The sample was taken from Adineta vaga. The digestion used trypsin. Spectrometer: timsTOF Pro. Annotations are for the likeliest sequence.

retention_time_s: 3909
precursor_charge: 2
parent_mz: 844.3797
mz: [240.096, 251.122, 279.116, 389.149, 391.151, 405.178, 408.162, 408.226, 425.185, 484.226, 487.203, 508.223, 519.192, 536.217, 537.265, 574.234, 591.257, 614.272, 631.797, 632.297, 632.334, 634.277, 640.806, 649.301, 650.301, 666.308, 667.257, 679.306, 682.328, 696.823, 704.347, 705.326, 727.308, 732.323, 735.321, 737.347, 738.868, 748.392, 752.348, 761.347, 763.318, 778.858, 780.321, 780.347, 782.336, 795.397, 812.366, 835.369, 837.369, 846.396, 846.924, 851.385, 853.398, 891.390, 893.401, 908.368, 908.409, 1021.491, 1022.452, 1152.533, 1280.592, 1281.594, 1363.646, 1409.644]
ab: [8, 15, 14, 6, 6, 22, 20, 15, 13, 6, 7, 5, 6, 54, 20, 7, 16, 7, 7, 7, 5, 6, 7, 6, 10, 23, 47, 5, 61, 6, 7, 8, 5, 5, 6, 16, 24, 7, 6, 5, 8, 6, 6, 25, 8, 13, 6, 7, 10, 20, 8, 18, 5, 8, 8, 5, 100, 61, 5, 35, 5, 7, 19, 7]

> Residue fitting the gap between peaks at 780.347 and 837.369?
The gap equals 57.022 and corresponds to glycine (G), which has a residue mass of 57.021.

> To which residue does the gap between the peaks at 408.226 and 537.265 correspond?
Difference 129.039, in line with glutamate (E) (residue mass 129.043).

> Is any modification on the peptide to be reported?
No.

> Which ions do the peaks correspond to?
251.122 a2; 279.116 b2; 389.149 internal EQM; 405.178 internal FEQ; 408.162 b3; 408.226 y3; 508.223 a4; 519.192 b4-NH3; 536.217 b4; 537.265 y4; 631.797 y11-H2O^2; 632.297 y11-NH3^2; 640.806 y11^2; 666.308 y5; 667.257 b5; 705.326 y12^2; 737.347 y6; 752.348 a6; 763.318 b6-NH3; 778.858 y13^2; 780.347 b6; 835.369 parent-H2O^2; 837.369 b7; 851.385 y7; 891.390 y8-NH3; 908.409 y8; 1021.491 y9; 1022.452 b9; 1152.533 y10; 1280.592 y11; 1281.594 y11 iso1; 1409.644 y12

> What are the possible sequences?
MFEQMIGNAEEFNK [99%]

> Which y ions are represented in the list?
y3, y4, y5, y6, y7, y8, y9, y10, y11, y12 and y13.

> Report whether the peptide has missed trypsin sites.
Zero missed sites.

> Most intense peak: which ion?
The m/z 908.409 peak is y8, meaning the last 8 residues (GNAEEFNK), charge 1+.